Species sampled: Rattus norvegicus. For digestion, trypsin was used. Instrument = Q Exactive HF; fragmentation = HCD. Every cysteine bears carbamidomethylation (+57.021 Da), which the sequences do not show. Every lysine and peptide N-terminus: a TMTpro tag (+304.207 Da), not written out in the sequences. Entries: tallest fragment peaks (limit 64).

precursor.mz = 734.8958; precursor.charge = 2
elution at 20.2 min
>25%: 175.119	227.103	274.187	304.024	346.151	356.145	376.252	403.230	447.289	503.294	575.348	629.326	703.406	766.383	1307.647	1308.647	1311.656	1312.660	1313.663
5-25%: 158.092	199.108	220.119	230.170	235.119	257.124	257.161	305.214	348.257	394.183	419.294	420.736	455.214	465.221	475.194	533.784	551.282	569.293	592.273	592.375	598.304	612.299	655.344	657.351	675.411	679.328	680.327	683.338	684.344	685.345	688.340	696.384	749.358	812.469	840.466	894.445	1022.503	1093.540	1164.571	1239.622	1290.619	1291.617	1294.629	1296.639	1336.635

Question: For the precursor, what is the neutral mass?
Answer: 1467.777 Da, i.e. (m/z − 1.00728) × 2.

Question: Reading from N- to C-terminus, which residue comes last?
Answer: Residue: arginine (R).

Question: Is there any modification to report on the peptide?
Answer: No, there is none to report.

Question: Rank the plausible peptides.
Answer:
1) AAQQHPEEVR | confident

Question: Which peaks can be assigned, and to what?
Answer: 175.119 = y_1; 274.187 = y_2; 403.230 = y_3; 629.326 = y_5; 766.383 = y_6; 894.445 = y_7; 1022.503 = y_8; 1093.540 = y_9; 376.252 = b_1; 447.289 = b_2; 575.348 = b_3; 703.406 = b_4; 840.466 = b_5; 420.736 = b_5 2+; 533.784 = b_7 2+; 598.304 = b_8 2+; 158.092 = y_1-NH3; 257.161 = y_2-NH3; 612.299 = y_5-NH3; 749.358 = y_6-NH3; 348.257 = a_1; 419.294 = a_2; 675.411 = a_4; 812.469 = a_5; 199.108 = internal-PE-CO; 227.103 = internal-PE; 235.119 = internal-HP; 257.124 = internal-QQ; 356.145 = internal-PEE; 394.183 = internal-QQH; 455.214 = internal-PEEV; 465.221 = internal-AQQH; 305.214 = cleaved tag

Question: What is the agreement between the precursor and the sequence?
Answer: From the calculated m/z, 734.8950, an error of +1.1 ppm follows.

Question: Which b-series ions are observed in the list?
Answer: b1, b2, b3, b4, b5, b7 and b8.

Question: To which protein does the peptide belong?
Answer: Dipeptidyl peptidase 3 (Dpp3, O55096), residues 132 to 141; number of other genes with the same peptide: 1.